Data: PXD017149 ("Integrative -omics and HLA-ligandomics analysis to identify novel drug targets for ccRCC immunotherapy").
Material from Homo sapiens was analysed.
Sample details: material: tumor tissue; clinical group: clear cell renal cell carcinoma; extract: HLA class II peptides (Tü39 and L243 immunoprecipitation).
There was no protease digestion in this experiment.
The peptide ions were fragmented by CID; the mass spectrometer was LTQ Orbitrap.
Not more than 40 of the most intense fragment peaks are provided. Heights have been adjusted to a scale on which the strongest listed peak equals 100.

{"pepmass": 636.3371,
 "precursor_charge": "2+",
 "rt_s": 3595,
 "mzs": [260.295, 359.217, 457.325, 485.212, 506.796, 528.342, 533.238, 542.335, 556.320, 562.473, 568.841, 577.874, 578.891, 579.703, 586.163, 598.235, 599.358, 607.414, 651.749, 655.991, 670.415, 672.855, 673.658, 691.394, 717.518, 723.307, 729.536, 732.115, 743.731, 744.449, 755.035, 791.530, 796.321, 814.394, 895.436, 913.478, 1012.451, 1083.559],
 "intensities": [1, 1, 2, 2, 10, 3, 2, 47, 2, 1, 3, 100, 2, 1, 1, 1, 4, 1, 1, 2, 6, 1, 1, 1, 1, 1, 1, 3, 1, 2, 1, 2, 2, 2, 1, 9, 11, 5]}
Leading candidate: PPSM[+15.9949]VAAGSVVAAV, 90%
Mods: oxidation on M4
Elemental formula: C55H94N14O18S
Precursor mass error: +0.4 ppm
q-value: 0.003
Protein's organism: Homo sapiens
Measured neutral mass: 1270.660 Da
Stretches of unproven order: P1-V5, A6-S9, V11-A12, A13-V14
Peak labels: 359.217 -> y4, 744.449 -> y9, 814.394 -> b9, 913.478 -> b10, 1083.559 -> b12, 895.436 -> b10-H2O